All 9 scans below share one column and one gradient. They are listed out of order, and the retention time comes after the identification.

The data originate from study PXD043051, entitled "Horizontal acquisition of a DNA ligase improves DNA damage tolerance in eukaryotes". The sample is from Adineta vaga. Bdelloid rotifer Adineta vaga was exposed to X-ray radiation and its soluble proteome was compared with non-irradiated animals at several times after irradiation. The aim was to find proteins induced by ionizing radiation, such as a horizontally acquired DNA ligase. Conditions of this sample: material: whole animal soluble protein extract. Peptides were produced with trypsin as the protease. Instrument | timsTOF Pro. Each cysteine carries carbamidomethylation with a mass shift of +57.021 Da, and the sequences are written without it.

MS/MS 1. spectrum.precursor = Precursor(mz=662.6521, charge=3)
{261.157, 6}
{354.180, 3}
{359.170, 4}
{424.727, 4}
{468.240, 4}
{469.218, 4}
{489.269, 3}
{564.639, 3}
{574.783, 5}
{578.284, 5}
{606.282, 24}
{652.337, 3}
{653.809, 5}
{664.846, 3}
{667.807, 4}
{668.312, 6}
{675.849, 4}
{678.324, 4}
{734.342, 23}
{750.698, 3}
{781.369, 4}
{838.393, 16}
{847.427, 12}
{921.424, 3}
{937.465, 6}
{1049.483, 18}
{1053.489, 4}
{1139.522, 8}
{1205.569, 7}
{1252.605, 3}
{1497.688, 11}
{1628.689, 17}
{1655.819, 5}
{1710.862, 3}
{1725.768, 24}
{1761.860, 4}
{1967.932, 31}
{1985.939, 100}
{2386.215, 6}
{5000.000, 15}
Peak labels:
y2: 261.157
y4: 489.269
y5: 652.337
y6: 781.369
y7: 838.393
y8: 937.465
y10: 1139.522
y11: 1252.605
y15: 1761.860
b4: 469.218
b5: 606.282
b6: 734.342
b7: 847.427
b9: 1049.483
b10²⁺: 574.783
b11: 1205.569
b12²⁺: 667.807
b13: 1497.688
b15: 1725.768
a5: 578.284
precursor: 1985.939
int PHQLSD: 678.324
b12²⁺ iso1: 668.312
Plausible peptides:
1. HSFPHQLSDVGEYLDNK (prob. 99%)
Retention time: 52.4 min

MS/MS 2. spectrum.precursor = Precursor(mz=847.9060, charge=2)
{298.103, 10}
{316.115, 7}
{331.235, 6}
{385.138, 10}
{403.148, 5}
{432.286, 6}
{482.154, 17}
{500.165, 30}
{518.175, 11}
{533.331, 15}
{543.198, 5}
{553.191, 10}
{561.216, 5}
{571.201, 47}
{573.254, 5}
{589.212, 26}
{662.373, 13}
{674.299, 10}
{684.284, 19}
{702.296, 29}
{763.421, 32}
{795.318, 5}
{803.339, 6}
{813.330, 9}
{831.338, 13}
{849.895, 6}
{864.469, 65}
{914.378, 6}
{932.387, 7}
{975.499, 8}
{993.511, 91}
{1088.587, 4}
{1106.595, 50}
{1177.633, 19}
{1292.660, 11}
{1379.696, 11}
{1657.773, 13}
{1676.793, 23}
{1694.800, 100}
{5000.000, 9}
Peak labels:
y3: 331.235
y4: 432.286
y5: 533.331
y6: 662.373
y7: 763.421
y8: 864.469
y9: 993.511
y10: 1106.595
y11: 1177.633
y12: 1292.660
y13: 1379.696
b3: 316.115
b4: 403.148
b5: 518.175
b6: 589.212
b7: 702.296
b8: 831.338
b9: 932.387
y9-H2O: 975.499
y10-H2O: 1088.587
b3-H2O: 298.103
b4-H2O: 385.138
b5-H2O: 500.165
b6-H2O: 571.201
b7-H2O: 684.284
b8-H2O: 813.330
b9-H2O: 914.378
a6: 561.216
a7: 674.299
a8: 803.339
precursor: 1694.800
Plausible peptides:
1. EGESDALETTETTLAK (prob. 99%)
Retention time: 46.5 min

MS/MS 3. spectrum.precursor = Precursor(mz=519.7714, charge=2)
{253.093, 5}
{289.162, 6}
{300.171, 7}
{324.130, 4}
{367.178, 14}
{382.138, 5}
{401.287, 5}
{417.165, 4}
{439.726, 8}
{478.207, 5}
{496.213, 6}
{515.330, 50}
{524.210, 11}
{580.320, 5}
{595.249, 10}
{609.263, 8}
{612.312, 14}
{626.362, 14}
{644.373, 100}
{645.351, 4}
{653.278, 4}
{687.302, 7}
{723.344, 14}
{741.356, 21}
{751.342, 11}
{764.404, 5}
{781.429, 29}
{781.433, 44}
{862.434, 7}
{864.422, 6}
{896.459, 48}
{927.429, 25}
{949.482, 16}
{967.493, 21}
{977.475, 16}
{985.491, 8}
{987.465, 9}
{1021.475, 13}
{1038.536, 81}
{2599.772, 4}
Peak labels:
y3: 401.287
y4: 515.330
y5: 644.373
y6: 781.433
y7: 896.459
y8: 967.493
b5: 524.210
b7: 751.342
b8: 864.422
y5-H2O: 626.362
y6-NH3: 764.404
y7-H2O²⁺: 439.726
y8-H2O: 949.482
a5: 496.213
a7: 723.344
precursor: 1038.536
int DH: 253.093
int ADH: 324.130
int DHE: 382.138
Plausible peptides:
1. AADHENIIR (prob. 99%)
Retention time: 8.4 min

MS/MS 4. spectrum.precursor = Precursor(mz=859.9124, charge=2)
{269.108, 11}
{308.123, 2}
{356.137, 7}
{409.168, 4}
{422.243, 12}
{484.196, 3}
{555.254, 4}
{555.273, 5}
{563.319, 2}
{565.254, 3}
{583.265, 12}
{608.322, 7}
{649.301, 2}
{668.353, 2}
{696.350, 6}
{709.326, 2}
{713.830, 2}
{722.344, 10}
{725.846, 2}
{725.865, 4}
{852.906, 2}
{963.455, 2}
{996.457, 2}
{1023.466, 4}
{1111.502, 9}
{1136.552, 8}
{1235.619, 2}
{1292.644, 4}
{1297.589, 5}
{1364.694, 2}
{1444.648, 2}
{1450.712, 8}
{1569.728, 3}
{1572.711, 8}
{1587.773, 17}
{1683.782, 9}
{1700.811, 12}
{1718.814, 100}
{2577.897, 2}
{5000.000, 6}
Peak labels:
y3: 422.243
y4: 608.322
y7: 1023.466
y8: 1136.552
y9: 1235.619
y10: 1292.644
y12: 1450.712
y12²⁺: 725.865
y13: 1587.773
b2: 269.108
b3: 356.137
b5: 484.196
b6: 583.265
b7: 696.350
b9: 996.457
b10: 1111.502
b11: 1297.589
b11²⁺: 649.301
b12: 1444.648
b13: 1572.711
b4-H2O: 409.168
b6-H2O: 565.254
b12-H2O²⁺: 713.830
a6: 555.273
a7: 668.353
precursor: 1718.814
Plausible peptides:
1. MHSAGVIYHDWFQK (prob. 99%)
Retention time: 42.8 min

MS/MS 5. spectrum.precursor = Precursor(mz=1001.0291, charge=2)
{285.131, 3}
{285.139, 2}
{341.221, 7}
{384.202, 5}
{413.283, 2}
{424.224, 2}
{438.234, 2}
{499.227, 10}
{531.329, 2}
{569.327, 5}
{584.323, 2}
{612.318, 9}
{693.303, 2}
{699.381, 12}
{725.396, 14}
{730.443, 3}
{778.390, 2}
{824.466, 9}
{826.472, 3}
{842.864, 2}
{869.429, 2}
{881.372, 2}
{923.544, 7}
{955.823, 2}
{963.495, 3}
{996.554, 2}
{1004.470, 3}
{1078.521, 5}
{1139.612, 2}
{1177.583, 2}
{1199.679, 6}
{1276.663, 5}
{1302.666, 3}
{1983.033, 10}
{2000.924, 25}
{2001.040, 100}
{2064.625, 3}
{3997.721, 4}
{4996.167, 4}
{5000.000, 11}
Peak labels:
y3: 341.221
y6: 699.381
y8: 963.495
y9: 1078.521
y10: 1177.583
y11: 1276.663
b2: 285.131
b3: 384.202
b4: 499.227
b5: 612.318
b6: 725.396
b7: 824.466
b8: 923.544
b10: 1139.612
b11: 1302.666
y4-NH3: 438.234
a5: 584.323
precursor: 2001.040
Plausible peptides:
1. FHVDIIVVDTYPFNPPK (prob. 99%)
Retention time: 82.7 min

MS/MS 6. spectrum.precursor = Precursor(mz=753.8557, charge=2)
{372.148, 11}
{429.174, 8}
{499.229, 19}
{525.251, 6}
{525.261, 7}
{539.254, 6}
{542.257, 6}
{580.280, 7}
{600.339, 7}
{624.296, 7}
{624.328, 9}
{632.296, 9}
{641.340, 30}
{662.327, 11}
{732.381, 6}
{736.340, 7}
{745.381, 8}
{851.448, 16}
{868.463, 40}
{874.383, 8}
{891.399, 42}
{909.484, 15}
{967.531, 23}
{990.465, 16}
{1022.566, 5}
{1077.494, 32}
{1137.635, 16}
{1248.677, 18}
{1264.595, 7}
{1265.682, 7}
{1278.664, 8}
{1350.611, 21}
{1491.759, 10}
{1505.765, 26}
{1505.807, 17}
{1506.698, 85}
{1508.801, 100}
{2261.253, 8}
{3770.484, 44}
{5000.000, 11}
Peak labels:
y4: 525.261
y5: 662.327
y8: 891.399
y9: 990.465
y10: 1077.494
y10²⁺: 539.254
y11²⁺: 632.296
y12: 1350.611
b5-H2O: 499.229
precursor: 1506.698
Plausible peptides:
1. GVSWSVGGDHTYNK (prob. 99%)
Retention time: 29.0 min

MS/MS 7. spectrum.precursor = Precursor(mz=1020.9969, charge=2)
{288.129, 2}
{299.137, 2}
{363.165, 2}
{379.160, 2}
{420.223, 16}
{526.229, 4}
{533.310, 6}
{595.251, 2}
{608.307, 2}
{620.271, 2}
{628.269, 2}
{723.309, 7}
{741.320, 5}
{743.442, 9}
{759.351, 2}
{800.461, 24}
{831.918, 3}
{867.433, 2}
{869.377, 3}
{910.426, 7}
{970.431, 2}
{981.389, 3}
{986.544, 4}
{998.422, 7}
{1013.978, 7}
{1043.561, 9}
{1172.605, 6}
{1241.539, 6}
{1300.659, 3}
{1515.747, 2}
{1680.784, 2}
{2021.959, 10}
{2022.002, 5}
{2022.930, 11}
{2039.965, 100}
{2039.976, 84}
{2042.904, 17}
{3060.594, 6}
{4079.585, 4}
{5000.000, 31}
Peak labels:
y4: 420.223
y5: 533.310
y7: 743.442
y8: 800.461
y9: 986.544
y10: 1043.561
y11: 1172.605
y12: 1300.659
y14: 1515.747
y15²⁺: 831.918
y16²⁺: 867.433
b4: 379.160
b5: 526.229
b7: 741.320
b8: 869.377
b9: 998.422
b11: 1241.539
b6-H2O: 595.251
b7-H2O: 723.309
b9-NH3: 981.389
a9: 970.431
int FSQ: 363.165
Plausible peptides:
1. SGYAFSQQEGWGPLITSGR (prob. 99%)
Retention time: 70.2 min

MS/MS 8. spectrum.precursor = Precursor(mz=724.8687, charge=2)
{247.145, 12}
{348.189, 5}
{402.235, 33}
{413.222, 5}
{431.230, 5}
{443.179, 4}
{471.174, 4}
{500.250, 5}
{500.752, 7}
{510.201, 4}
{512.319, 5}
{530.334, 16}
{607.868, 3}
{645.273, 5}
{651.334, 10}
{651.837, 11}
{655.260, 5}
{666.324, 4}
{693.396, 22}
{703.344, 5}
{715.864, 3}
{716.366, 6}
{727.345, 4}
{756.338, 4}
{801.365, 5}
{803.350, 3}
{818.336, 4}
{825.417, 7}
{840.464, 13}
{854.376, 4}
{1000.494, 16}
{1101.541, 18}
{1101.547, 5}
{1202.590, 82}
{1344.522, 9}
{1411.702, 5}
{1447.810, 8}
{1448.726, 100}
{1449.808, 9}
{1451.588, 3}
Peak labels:
y4: 402.235
y5: 530.334
y6: 693.396
y7: 840.464
y8: 1000.494
y8²⁺: 500.752
y9: 1101.541
y10: 1202.590
y11²⁺: 651.334
b2: 247.145
b3: 348.189
b6: 756.338
y5-H2O: 512.319
b4-H2O: 431.230
precursor-H2O²⁺: 715.864
precursor: 1448.726
int CFY: 471.174
int TTCF: 510.201
y11²⁺ iso1: 651.837
precursor-H2O²⁺ iso1: 716.366
Plausible peptides:
1. FVTTCFYKPTGK (prob. 99%)
Retention time: 34.9 min

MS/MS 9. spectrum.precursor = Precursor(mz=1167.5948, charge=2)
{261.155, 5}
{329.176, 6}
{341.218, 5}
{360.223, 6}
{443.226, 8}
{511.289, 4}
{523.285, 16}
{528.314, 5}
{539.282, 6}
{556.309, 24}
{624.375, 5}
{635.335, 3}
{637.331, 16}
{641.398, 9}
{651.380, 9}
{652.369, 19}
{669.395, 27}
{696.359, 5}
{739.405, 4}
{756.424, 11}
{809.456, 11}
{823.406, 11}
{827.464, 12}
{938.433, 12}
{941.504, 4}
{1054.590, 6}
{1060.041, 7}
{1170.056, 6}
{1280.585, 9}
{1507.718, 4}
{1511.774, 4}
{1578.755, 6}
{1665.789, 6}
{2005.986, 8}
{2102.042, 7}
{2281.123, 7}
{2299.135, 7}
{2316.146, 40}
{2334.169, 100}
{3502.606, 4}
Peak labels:
y2: 261.155
y3: 360.223
y4: 523.285
y12: 1507.718
y13: 1578.755
y14: 1665.789
y17: 2005.986
y18²⁺: 1060.041
b3: 329.176
b4: 443.226
b5: 556.309
b6: 669.395
b7: 756.424
b8: 827.464
b9: 941.504
b10: 1054.590
y18-NH3: 2102.042
b5-NH3: 539.282
b6-H2O: 651.380
b6-NH3: 652.369
b7-NH3: 739.405
b8-H2O: 809.456
a5: 528.314
a6: 641.398
int LNL: 341.218
Plausible peptides:
1. TNLNLLSANLDEVDWIYVNK (prob. 90%)
Retention time: 86.6 min